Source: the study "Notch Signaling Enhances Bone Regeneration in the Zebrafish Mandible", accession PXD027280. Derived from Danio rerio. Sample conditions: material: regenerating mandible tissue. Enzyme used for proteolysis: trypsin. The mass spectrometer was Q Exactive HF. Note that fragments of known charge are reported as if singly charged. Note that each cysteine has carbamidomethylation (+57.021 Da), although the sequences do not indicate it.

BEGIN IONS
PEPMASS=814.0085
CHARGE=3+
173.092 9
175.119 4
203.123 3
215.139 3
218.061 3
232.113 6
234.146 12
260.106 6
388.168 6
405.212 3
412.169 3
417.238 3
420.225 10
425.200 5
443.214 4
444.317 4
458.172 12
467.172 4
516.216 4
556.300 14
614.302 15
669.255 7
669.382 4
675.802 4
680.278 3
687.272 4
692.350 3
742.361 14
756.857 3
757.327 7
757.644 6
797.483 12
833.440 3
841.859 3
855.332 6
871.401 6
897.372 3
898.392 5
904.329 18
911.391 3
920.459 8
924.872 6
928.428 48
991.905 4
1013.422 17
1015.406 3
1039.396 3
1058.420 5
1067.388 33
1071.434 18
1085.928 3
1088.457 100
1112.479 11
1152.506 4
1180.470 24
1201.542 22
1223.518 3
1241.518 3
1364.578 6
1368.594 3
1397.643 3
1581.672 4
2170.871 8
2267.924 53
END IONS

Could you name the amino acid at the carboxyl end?
Lysine, K.

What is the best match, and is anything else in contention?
{"TAPGMGDQTGCYICGEQGHWSK": "very high"}

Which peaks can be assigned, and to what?
  234.146 y2
  420.225 y3
  614.302 y5
  742.361 y6
  871.401 y7
  928.428 y8
  1088.457 y9
  1201.542 y10
  1581.672 y13
  841.859 y14^2
  991.905 y17^2
  2170.871 y19
  1085.928 y19^2
  2267.924 y20
  173.092 b2
  911.391 y8-NH3
  1071.434 y9-NH3
  897.372 y15-NH3^2
  1058.420 b11-H2O
  218.061 internal-GC
  458.172 internal-PGMGD

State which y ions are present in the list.
y2, y3, y5, y6, y7, y8, y9, y10, y13, y14, y17, y19 and y20.

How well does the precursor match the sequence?
Taking 814.0087 as the calculated m/z, the error equals -0.2 ppm.

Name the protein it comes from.
RNA binding motif protein 4.2 (rbm4.2, Q803F7), residues 152 to 173.